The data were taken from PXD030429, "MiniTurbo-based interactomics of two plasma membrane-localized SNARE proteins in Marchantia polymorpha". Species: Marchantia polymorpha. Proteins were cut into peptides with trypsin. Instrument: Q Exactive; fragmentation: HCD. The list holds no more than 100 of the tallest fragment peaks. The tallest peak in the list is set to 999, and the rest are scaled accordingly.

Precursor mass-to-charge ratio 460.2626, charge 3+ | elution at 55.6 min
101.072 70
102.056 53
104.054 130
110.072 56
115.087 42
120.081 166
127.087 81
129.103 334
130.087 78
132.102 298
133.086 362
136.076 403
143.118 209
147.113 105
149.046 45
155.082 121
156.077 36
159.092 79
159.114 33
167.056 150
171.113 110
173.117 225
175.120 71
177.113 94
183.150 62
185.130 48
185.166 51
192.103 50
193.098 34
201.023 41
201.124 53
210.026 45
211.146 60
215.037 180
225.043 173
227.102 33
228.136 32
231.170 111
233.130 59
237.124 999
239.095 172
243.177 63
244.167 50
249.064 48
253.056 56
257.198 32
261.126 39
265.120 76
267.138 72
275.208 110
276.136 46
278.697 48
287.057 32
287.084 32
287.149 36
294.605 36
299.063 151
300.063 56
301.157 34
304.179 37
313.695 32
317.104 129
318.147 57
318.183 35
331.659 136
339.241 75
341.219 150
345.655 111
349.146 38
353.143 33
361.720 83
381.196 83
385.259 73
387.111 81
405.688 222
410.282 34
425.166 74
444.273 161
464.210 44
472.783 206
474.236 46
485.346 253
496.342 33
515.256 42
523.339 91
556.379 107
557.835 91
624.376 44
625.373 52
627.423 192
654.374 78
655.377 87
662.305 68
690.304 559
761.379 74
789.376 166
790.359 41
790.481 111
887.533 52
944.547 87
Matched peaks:
y1 147.11
y2 275.21
y4 485.35
y4++ 243.18
y5 556.38
y5++ 278.70
y6 627.42
y7 790.48
y8 887.53
y8++ 444.27
y9 944.55
y9++ 472.78
y11++ 557.84
b2 265.12
y1-H2O 129.10
y1-NH3 130.09
y2-H2O 257.20
b5-H2O 474.24
a2 237.12
int(GLG) 228.14
int(GPY) 318.15
int(PIK) 339.24
immonium Y 136.08
Assignment: TYGLGPYAAPIKK (0.99)
Formula: C66H103N15O17 | Mass error: +0.2 ppm | Explained intensity: 35% | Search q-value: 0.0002 | From protein: AAA+ ATPase domain-containing protein (AXG93_4324s1190, A0A176W1N3) | Taxon: Marchantia polymorpha | Residues the ladder does not order: T1-Y2, G3-L4, P10-I11